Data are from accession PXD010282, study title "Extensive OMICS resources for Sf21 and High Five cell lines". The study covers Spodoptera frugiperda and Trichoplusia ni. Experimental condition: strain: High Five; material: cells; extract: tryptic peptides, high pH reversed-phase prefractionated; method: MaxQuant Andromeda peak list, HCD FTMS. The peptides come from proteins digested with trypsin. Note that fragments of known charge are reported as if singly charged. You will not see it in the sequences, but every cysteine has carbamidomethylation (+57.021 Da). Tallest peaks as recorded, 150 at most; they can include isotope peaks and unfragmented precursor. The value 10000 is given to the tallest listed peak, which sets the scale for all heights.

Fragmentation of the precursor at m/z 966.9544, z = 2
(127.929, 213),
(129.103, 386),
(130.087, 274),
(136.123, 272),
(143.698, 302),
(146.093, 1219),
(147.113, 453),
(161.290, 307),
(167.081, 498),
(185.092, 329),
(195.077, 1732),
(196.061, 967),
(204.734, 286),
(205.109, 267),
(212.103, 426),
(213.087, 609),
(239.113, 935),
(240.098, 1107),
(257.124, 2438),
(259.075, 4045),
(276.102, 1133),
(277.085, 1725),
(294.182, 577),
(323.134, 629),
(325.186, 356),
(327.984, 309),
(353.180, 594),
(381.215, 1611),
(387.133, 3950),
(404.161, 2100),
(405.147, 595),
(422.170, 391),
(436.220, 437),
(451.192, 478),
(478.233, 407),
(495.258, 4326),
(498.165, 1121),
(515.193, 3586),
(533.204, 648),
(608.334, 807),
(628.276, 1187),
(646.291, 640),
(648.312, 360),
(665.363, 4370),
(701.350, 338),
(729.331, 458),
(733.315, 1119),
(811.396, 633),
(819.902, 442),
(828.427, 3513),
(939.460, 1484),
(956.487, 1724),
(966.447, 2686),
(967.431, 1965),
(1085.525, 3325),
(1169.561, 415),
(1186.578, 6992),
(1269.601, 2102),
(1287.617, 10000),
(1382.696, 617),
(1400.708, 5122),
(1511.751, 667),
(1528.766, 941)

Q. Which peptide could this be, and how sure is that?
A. EM[Oxidation]QQLTTEQYGINSFK (0.99)

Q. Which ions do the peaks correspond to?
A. 129.103 y1-H2O, 130.087 y1-NH3, 147.113 y1, 213.087 b2-CH4SO, 257.124 int QQ, 259.075 b2-H2O, 276.102 int M[Oxidation]Q, 277.085 b2, 294.182 y2, 381.215 y3, 387.133 b3-H2O, 404.161 int M[Oxidation]QQ, 405.147 b3, 478.233 y4-NH3, 495.258 y4, 515.193 b4-H2O, 533.204 b4, 628.276 b5-H2O, 646.291 b5, 665.363 y6, 729.331 b6-H2O, 811.396 y7-NH3, 828.427 y7, 939.460 y8-NH3, 956.487 y8, 1085.525 y9, 1169.561 y10-NH3, 1186.578 y10, 1287.617 y11, 1382.696 y12-H2O, 1400.708 y12, 1511.751 y13-NH3, 1528.766 y13

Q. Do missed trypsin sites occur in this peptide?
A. Count: 0.

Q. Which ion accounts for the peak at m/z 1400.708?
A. Assignment for m/z 1400.708: y12, i.e. the last 12 residues (LTTEQYGINSFK), charge 1+.

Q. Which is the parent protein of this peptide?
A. dihydropyrimidinase (LOC113497922, A0A7E5VYW0, Trichoplusia ni), residues 156 to 171.

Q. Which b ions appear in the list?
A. b2, b3, b4 and b5.